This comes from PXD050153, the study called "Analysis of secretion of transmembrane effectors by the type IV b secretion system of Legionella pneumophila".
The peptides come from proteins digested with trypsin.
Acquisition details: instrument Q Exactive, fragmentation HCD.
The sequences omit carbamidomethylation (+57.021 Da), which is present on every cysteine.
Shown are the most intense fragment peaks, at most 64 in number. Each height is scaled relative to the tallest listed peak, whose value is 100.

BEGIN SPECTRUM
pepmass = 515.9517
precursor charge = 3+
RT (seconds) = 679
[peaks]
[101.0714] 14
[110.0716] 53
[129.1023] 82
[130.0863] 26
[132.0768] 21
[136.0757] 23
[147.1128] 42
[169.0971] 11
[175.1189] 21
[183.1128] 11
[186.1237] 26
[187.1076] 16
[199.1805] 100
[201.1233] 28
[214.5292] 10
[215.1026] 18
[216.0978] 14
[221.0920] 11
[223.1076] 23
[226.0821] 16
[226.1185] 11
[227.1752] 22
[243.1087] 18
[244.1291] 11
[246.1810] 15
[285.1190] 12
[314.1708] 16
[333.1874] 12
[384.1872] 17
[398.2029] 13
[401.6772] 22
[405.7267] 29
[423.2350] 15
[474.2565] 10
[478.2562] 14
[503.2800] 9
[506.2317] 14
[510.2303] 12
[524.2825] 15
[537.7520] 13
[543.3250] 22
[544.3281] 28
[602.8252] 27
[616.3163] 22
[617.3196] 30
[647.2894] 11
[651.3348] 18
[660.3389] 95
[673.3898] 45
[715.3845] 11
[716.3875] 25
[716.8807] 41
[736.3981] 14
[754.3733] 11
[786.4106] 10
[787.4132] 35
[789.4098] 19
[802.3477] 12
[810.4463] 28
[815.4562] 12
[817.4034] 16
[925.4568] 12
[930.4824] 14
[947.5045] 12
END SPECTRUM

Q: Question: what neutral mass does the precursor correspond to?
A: From (m/z − 1.00728) × 3 we get 1544.833 Da.

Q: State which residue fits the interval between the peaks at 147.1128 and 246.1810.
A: Here the gap is 99.0682, a match for valine (V) with its residue mass of 99.0684.

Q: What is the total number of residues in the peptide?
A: Its length is 13 residues.

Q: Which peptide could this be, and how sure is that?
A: LLDKEHHGLEQVK
Posterior probability: 0.99

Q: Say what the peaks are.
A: 101.0714 immonium Q; 110.0716 immonium H; 129.1023 y1-H2O; 130.0863 y1-NH3; 147.1128 y1; 199.1805 a2; 227.1752 b2; 244.1291 int(DK); 246.1810 y2; 405.7267 y7++; 474.2565 y8++; 478.2562 y12+++; 503.2800 y4; 510.2303 int(DKEH); 602.8252 y10++; 651.3348 y11-H2O++; 660.3389 y11++; 673.3898 y6; 716.8807 y12++; 736.3981 b6; 810.4463 y7; 930.4824 b8; 947.5045 y8